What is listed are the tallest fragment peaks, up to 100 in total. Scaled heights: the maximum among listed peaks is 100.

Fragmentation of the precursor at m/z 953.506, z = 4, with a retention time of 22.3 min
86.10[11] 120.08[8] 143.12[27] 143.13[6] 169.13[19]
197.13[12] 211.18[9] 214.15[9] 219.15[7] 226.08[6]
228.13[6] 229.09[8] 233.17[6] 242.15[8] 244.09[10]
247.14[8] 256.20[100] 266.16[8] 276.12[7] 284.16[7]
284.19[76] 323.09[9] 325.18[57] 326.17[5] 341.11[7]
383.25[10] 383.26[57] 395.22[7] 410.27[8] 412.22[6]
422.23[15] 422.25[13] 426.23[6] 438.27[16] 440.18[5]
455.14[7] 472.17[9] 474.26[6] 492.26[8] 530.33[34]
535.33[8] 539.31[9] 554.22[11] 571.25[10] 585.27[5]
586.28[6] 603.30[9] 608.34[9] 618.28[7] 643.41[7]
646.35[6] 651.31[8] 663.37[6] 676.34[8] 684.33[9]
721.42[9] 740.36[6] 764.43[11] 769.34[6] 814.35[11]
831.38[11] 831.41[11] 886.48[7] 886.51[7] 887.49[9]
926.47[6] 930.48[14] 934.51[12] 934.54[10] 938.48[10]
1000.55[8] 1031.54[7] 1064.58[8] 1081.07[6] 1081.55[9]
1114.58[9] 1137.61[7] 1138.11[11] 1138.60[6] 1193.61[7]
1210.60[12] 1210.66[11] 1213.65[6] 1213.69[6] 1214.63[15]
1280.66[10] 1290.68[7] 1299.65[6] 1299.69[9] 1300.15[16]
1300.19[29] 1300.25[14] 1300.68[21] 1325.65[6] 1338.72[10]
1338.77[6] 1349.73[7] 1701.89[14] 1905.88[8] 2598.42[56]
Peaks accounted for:
120.08 → F immonium
143.12 → a(1)
169.13 → int. VP-CO
197.13 → int. VP
214.15 → int. QL-CO
219.15 → int. VF-CO
229.09 → int. NN
242.15 → int. QL
244.09 → int. NE
247.14 → int. VF
256.20 → a(2)
266.16 → int. HK
284.19 → b(2)
383.26 → b(3)
422.23 → y(3)
438.27 → int. PVQL
530.33 → b(4)
535.33 → y(4)
539.31 → int. PVQLT
643.41 → b(5)
646.35 → y(5)-NH3
764.43 → y(6)
886.51 → b(7)
930.48 → y(16)^2+
934.54 → y(8)
1000.55 → b(8)
1081.07 → y(19)^2+
1114.58 → b(9)
1137.61 → y(20)^2+
1138.11 → y(20)^2+ 13C
1193.61 → y(10)-NH3
1210.66 → y(10)
1213.65 → b(10)
1290.68 → y(23)-H2O^2+
1299.69 → y(23)^2+
1338.72 → y(11)
1701.89 → y(14)
2598.42 → y(23)
First choice: (cam)-LIVFLNENNVPVQLTSISAPEHKFEGLTQIFQK
Assignment confidence: 75%
Precursor neutral mass: 3809.995 Da

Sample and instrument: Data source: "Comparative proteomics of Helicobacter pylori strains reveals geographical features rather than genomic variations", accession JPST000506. Experimental condition: organism: Helicobacter pylori. Proteolysis was carried out with trypsin.